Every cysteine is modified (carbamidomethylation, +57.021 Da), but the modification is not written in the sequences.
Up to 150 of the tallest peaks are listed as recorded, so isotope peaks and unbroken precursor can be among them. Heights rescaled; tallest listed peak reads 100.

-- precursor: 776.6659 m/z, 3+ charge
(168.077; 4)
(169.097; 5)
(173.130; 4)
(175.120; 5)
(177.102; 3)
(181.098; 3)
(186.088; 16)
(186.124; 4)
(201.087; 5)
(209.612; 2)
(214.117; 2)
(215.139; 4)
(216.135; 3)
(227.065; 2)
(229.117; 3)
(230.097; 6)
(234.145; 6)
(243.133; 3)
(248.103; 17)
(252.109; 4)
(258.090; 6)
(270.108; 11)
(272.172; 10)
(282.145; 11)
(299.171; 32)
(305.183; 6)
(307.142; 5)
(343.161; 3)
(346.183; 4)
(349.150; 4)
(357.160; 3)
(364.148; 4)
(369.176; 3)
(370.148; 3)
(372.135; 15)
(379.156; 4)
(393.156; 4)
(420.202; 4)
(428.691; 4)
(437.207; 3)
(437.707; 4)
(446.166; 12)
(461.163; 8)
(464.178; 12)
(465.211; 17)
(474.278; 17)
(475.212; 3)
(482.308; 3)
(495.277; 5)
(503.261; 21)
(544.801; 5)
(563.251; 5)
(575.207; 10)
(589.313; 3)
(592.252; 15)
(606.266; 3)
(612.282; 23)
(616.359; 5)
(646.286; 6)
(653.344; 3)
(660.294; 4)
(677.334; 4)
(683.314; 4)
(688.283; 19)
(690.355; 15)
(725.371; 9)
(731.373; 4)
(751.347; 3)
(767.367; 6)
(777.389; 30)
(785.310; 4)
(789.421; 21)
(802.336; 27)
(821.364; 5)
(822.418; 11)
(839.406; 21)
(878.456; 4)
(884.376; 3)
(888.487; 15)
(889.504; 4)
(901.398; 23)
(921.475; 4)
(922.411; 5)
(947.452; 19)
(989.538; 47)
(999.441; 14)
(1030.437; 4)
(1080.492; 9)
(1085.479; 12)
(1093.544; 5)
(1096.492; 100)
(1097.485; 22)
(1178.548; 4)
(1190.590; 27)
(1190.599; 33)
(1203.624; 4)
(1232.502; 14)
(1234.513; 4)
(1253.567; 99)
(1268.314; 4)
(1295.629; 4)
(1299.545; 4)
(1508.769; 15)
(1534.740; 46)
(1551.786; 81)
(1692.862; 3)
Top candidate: YCHNINVESDPCNIFCASK
Chance of being right: 99%
Modified residues: only the fixed ones | Formula: C97H146N28O33S3 | From protein: Uncharacterized protein (NEMVEDRAFT_v1g246919, A7SRE2) | Residues: 175-193 | Measured neutral mass: 2326.976 Da
Annotated peaks:
y2 +SK: 234.145
y3 +A: 305.183
y4 +C: 465.211
y5 +F: 612.282
y6 +I: 725.371
y7 +N: 839.406
y7(2+): 420.202
y8 +C: 999.441
y9 +P: 1096.492
y10(2+) +D: 606.266
b3 +YCH: 461.163
b4 +N: 575.207
b5 +I: 688.283
b6 +N: 802.336
b7 +V: 901.398
b8 +E: 1030.437
b10 +SD: 1232.502
y2-18: 216.135
b6-17: 785.310
b6-17(2+): 393.156
b7-17: 884.376
a5: 660.294
int(NVE): 343.161
int(PCN): 372.135

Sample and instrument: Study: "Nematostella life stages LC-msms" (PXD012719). The biological material was derived from Nematostella vectensis. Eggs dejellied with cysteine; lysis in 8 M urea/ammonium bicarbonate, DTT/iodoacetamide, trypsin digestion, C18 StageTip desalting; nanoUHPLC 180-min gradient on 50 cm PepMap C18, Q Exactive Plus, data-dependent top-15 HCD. The enzyme used for digestion was trypsin. Charge deconvolution was applied to those fragments whose charge was readable.